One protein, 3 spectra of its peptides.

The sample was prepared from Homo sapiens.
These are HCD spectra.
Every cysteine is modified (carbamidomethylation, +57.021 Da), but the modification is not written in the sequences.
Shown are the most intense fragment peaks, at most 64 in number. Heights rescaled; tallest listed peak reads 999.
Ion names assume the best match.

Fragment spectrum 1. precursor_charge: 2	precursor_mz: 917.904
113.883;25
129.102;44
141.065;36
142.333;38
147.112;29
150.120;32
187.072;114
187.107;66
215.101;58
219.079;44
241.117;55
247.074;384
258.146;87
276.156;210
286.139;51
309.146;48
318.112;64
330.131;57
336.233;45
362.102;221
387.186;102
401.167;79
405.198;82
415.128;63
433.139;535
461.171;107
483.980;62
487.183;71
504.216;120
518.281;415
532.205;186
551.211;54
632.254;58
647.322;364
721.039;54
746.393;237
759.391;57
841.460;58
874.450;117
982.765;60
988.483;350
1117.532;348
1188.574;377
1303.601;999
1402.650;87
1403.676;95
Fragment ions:
m/z 147.112: y1 +K
m/z 276.156: y2 +E
m/z 405.198: y3 +E
m/z 518.281: y4 +L
m/z 647.322: y5 +E
m/z 746.393: y6 +V
m/z 874.450: y7 +Q
m/z 988.483: y8 +N
m/z 1117.532: y9 +E
m/z 1188.574: y10 +A
m/z 1303.601: y11 +D
m/z 247.074: b2 +DM
m/z 362.102: b3 +D
m/z 433.139: b4 +A
m/z 532.205: b5 +V
m/z 129.102: y1-H2O
m/z 258.146: y2-H2O
m/z 387.186: y3-H2O
m/z 415.128: b4-H2O
m/z 219.079: a2
m/z 187.072: int. DA
m/z 187.107: int. VD-CO
m/z 215.101: int. VD
m/z 286.139: int. DAV
m/z 318.112: int. MDA
m/z 401.167: int. DAVD
Candidates, best first:
* DMDAVDAENQVELEEK [confident, 99%]

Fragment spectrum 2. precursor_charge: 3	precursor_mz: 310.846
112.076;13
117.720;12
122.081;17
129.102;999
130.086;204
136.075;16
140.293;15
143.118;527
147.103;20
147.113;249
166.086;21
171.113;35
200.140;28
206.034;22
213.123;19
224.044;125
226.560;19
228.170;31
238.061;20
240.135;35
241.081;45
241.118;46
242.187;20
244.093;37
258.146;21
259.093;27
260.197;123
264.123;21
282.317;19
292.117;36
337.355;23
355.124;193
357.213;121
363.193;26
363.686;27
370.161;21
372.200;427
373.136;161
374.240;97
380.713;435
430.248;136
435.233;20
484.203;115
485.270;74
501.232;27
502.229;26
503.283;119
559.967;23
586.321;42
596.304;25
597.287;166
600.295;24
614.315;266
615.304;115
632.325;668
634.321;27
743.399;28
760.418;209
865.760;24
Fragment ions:
m/z 147.113: y1 +K
m/z 260.197: y2 +L
m/z 374.240: y3 +N
m/z 503.283: y4 +E
m/z 632.325: y5 +E
m/z 760.418: y6 +K
m/z 380.713: y6^2
m/z 430.248: y7^2 +V
m/z 171.113: b2 +AV
m/z 129.102: y1-H2O
m/z 130.086: y1-NH3
m/z 242.187: y2-H2O
m/z 357.213: y3-NH3
m/z 485.270: y4-H2O
m/z 614.315: y5-H2O
m/z 615.304: y5-NH3
m/z 743.399: y6-NH3
m/z 372.200: y6-NH3^2
m/z 143.118: a2
m/z 228.170: int. VK
m/z 240.135: int. KE-H2O
m/z 241.081: int. EE-H2O
m/z 244.093: int. EN
m/z 258.146: int. KE
m/z 259.093: int. EE
m/z 355.124: int. EEN-H2O
m/z 373.136: int. EEN
m/z 501.232: int. KEEN
Candidates, best first:
* AVKEENLK [confident, 99%]

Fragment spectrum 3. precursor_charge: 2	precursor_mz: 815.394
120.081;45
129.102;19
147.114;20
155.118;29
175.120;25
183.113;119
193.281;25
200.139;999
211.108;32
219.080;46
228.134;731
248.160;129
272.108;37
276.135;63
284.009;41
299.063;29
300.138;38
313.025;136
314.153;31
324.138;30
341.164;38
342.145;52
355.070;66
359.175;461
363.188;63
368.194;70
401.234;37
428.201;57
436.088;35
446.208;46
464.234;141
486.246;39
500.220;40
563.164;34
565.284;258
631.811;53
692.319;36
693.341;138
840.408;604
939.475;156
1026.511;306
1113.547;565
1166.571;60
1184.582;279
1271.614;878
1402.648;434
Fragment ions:
m/z 147.114: y1 +K
m/z 248.160: y2 +T
m/z 363.188: y3 +D
m/z 464.234: y4 +T
m/z 565.284: y5 +T
m/z 693.341: y6 +Q
m/z 840.408: y7 +F
m/z 939.475: y8 +V
m/z 1026.511: y9 +S
m/z 1113.547: y10 +S
m/z 1184.582: y11 +A
m/z 1271.614: y12 +S
m/z 1402.648: y13 +M
m/z 228.134: b2 +NL
m/z 359.175: b3 +M
m/z 446.208: b4 +S
m/z 129.102: y1-H2O
m/z 211.108: b2-NH3
m/z 341.164: b3-H2O
m/z 342.145: b3-NH3
m/z 428.201: b4-H2O
m/z 500.220: b5-NH3
m/z 200.139: a2
m/z 219.080: int. MS
m/z 276.135: int. FQ
m/z 120.081: imm. F
Candidates, best first:
* NLMSASSVFQTTDTK [confident, 99%]

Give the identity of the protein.
Short coiled-coil protein (SCOC, Q9UIL1).

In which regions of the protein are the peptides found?
DMDAVDAENQVELEEK (82-97), AVKEENLK (120-127), NLMSASSVFQTTDTK (141-155).

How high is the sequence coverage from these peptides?
Coverage by residue: 39 of 159 (25%).